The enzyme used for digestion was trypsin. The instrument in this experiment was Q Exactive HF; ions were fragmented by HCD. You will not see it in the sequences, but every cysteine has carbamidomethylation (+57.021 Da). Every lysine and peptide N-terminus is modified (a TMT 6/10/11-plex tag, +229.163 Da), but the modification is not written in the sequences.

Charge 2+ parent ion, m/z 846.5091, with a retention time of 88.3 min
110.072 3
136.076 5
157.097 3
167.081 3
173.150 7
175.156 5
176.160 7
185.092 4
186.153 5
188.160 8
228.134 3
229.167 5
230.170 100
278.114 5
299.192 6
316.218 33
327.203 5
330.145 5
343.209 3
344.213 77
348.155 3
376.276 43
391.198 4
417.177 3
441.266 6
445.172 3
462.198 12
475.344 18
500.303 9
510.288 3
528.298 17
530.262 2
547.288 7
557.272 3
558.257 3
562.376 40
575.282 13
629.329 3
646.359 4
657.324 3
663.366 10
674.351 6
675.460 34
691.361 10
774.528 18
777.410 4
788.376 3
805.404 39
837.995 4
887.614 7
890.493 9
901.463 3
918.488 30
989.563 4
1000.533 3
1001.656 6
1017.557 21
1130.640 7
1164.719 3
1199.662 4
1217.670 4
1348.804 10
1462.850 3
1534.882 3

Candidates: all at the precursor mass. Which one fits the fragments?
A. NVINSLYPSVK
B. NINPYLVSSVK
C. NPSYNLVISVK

C
A count of matched b and y ions gives 7 for A, 7 for B and 18 for C.

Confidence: secure
Ion assignments:
136.076  Y immonium
157.097  int. PS-CO
167.081  int. PS-H2O
185.092  int. PS
228.134  int. NL
230.170  whole tag
278.114  int. YN
316.218  a1
327.203  int. NLV
330.145  int. PSY-H2O
344.213  b1
348.155  int. PSY
376.276  y1
391.198  int. YNL
441.266  b2
462.198  int. PSYN
475.344  y2
500.303  a3
510.288  b3-H2O
528.298  b3
562.376  y3
575.282  int. PSYNL
663.366  a4
674.351  int. PSYNLV
675.460  y4
691.361  b4
774.528  y5
777.410  a5
788.376  b5-NH3
805.404  b5
837.995  precursor-NH3²⁺
887.614  y6
890.493  a6
901.463  b6-NH3
918.488  b6
989.563  a7
1000.533  b7-NH3
1001.656  y7
1017.557  b7
1130.640  b8
1164.719  y8
1199.662  b9-H2O
1217.670  b9
1348.804  y10